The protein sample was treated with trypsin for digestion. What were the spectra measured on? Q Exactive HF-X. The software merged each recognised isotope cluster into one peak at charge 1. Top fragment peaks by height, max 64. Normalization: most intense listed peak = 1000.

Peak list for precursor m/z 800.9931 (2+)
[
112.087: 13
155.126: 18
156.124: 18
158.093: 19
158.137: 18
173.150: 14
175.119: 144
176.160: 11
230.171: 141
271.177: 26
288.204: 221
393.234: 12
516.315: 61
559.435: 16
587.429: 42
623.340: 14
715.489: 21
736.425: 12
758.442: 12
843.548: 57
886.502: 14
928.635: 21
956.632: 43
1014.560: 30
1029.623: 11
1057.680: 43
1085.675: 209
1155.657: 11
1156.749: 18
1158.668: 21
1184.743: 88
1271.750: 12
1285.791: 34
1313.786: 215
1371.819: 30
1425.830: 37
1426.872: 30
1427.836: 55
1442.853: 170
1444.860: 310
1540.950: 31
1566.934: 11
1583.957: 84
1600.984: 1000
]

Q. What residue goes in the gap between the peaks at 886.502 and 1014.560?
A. Delta = 128.058; match: glutamine (Q) (residue mass 128.059).

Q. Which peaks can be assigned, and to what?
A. Imm-R-NH3 = 112.087; y1-NH3 = 158.093; y1 = 175.119; cleaved tag = 230.171; y2-NH3 = 271.177; y2 = 288.204; y4 = 516.315; a1 = 559.435; b1 = 587.429; b2 = 715.489; y6 = 758.442; b3 = 843.548; y7 = 886.502; a4 = 928.635; b4 = 956.632; y8 = 1014.560; a5 = 1057.680; b5 = 1085.675; a6 = 1156.749; b6 = 1184.743; a7 = 1285.791; b7 = 1313.786; b8 = 1426.872; p = 1600.984

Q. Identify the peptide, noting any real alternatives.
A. {"(tmt)-K(tmt)QQLEVELR": "99%"}